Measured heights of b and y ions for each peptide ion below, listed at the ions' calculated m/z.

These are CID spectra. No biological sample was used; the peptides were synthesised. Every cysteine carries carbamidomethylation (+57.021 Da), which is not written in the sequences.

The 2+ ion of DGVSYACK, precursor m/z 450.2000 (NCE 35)
147.113 3.0 y_1
173.056 4.0 b_2
272.124 25.0 b_3
307.143 4.0 y_2
314.642 2.0 y_5++
359.156 7.0 b_4
364.176 6.0 y_6++
378.181 13.0 y_3
392.687 5.0 y_7++
522.219 3.0 b_5
541.244 25.0 y_4
593.257 4.0 b_6
628.276 100.0 y_5
727.344 4.0 y_6
753.287 4.0 b_7

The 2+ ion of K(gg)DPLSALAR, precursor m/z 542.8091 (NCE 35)
175.119 1.0 y_1
246.156 3.0 y_2
358.172 37.0 b_2
359.240 7.0 y_3
364.227 2.0 y_7++
430.277 4.0 y_4
517.309 11.0 y_5
568.309 5.0 b_4
630.393 2.0 y_6
655.341 2.0 b_5
726.378 2.0 b_6
727.446 100.0 y_7
839.462 4.0 b_7
842.473 3.0 y_8
910.499 2.0 b_8

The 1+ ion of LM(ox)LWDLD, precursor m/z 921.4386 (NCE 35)
374.211 5.0 b_3
548.235 4.0 y_4
560.290 13.0 b_4
661.319 14.0 y_5
675.317 33.0 b_5
788.401 100.0 b_6
808.355 1.0 y_6

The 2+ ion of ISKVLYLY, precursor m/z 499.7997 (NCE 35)
182.081 49.0 y_1
201.123 7.0 b_2
295.165 26.0 y_2
329.218 8.0 b_3
352.721 2.0 b_6++
409.263 15.0 b_7++
428.287 8.0 b_4
443.258 1.0 y_7++
458.229 49.0 y_3
541.371 68.0 b_5
571.313 5.0 y_4
670.381 5.0 y_5
704.434 34.0 b_6
798.476 25.0 y_6
817.518 100.0 b_7
885.508 21.0 y_7

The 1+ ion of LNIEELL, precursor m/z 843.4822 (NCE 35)
341.218 7.0 b_3
470.261 7.0 b_4
503.271 6.0 y_4
599.304 29.0 b_5
616.355 5.0 y_5
712.388 100.0 b_6
730.398 2.0 y_6

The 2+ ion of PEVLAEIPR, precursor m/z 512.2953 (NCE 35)
175.119 4.0 y_1
227.103 58.0 b_2
272.172 20.0 y_2
326.171 59.0 b_3
385.256 30.0 y_3
399.248 4.0 y_7++
439.255 30.0 b_4
463.769 1.0 y_8++
585.336 85.0 y_5
639.335 18.0 b_6
698.420 86.0 y_6
752.419 12.0 b_7
797.488 100.0 y_7
926.531 11.0 y_8

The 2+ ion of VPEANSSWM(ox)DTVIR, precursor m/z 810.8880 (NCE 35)
288.203 4.4 y_2
326.171 4.4 b_3
387.271 4.4 y_3
397.208 4.4 b_4
488.319 23.1 y_4
511.251 8.8 b_5
512.250 2.2 y_8++
598.283 3.3 b_6
603.346 8.8 y_5
648.306 1.1 y_11++
685.315 2.2 b_7
712.827 1.1 y_12++
750.381 13.2 y_6
761.354 100.0 y_13++
871.394 1.1 b_8
936.461 20.9 y_7
1018.430 2.2 b_9
1023.493 26.4 y_8
1110.525 28.6 y_9
1133.457 15.4 b_10
1224.568 25.3 y_10
1234.505 2.2 b_11
1295.605 19.8 y_11
1333.573 3.3 b_12
1424.647 12.1 y_12
1446.657 6.6 b_13